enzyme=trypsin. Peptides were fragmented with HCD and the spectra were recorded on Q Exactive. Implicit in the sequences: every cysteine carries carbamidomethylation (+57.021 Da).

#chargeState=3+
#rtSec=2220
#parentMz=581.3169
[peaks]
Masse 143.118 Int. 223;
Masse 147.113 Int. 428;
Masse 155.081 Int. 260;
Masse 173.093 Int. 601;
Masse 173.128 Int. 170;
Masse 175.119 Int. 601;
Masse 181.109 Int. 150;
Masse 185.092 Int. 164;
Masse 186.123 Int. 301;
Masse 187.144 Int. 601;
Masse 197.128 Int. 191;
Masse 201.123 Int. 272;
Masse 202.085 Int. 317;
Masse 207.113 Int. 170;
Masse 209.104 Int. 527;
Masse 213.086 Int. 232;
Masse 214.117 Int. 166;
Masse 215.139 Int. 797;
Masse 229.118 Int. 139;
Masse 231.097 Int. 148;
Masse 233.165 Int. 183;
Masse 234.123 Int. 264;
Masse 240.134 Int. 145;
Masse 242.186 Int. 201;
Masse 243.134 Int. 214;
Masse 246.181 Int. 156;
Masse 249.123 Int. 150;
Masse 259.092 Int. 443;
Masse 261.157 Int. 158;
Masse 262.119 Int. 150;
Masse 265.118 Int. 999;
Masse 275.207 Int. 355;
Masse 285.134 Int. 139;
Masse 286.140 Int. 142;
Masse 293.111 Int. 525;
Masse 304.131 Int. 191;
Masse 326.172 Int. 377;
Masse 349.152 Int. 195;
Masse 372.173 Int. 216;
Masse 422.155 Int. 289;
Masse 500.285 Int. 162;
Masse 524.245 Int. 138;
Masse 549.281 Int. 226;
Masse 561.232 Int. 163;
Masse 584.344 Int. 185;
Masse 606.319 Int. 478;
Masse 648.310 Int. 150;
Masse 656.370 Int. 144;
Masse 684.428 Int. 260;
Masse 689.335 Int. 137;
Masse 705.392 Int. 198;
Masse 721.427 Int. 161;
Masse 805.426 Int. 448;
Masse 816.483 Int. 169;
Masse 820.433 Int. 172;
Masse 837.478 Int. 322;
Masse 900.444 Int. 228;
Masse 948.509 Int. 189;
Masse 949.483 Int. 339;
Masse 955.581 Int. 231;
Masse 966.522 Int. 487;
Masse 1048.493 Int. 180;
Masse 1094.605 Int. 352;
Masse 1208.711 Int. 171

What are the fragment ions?
265.12 is a(2), 293.11 is b(2), 966.52 is y(8), 147.11 is y(1), 275.21 is y(2), 1094.61 is y(9), 949.48 is y(8)-NH3, 837.48 is y(7), 422.16 is b(3), 372.17 is EEI internal, 349.15 is SNF internal, 948.51 is y(8)-H2O

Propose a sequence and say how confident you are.
YEEIIKETSNFIKK (99%)